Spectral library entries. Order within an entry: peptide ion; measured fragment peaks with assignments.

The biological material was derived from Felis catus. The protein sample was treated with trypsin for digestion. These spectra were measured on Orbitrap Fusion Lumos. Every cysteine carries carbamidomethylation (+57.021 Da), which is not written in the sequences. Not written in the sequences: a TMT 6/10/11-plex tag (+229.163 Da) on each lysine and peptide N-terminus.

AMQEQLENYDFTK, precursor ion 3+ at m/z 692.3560
x=101.071 | height=12.4 | ion=imm. Q
x=102.055 | height=14.7 | ion=imm. E
x=110.071 | height=14.8
x=120.081 | height=20.7 | ion=imm. F
x=136.076 | height=35.4 | ion=imm. Y
x=159.092 | height=5.4
x=175.119 | height=8.6
x=230.170 | height=31.7 | ion=intact tag
x=240.098 | height=10.8
x=247.089 | height=5.8
x=248.181 | height=7.9
x=249.281 | height=6.0
x=250.120 | height=7.9
x=262.465 | height=5.6
x=280.656 | height=7.1
x=301.207 | height=8.5 | ion=b(1)
x=306.229 | height=5.5
x=312.669 | height=20.4
x=318.027 | height=6.5
x=345.178 | height=11.9
x=369.211 | height=17.0
x=376.276 | height=70.2 | ion=y(1)
x=401.747 | height=12.7
x=405.231 | height=14.4
x=409.209 | height=6.2
x=432.249 | height=32.7 | ion=b(2)
x=447.255 | height=10.4
x=449.274 | height=6.8
x=450.275 | height=36.9
x=452.716 | height=6.4
x=471.109 | height=6.4
x=471.254 | height=6.7
x=477.324 | height=55.9 | ion=y(2)
x=489.358 | height=10.7
x=502.213 | height=9.0
x=560.307 | height=49.1 | ion=b(3)
x=605.354 | height=6.0
x=613.345 | height=6.3
x=621.332 | height=5.8
x=624.333 | height=7.6
x=624.392 | height=59.5 | ion=y(3)
x=638.827 | height=19.0
x=660.409 | height=14.9
x=686.112 | height=9.0
x=689.350 | height=52.8 | ion=b(4)
x=737.413 | height=15.2
x=739.420 | height=54.7 | ion=y(4)
x=789.413 | height=17.9 | ion=a(5)
x=796.700 | height=6.6
x=802.489 | height=20.8
x=809.379 | height=6.2
x=816.403 | height=12.4
x=817.408 | height=100.0 | ion=b(5)
x=825.369 | height=10.2
x=831.516 | height=6.7
x=850.147 | height=7.0
x=850.500 | height=14.1
x=899.542 | height=24.8
x=902.487 | height=27.2 | ion=y(5)
x=930.490 | height=24.7 | ion=b(6)
x=1016.529 | height=13.0 | ion=y(6)
x=1059.536 | height=20.2 | ion=b(7)
x=1173.578 | height=18.0 | ion=b(8)
x=1177.678 | height=8.8
Est. probability: 99%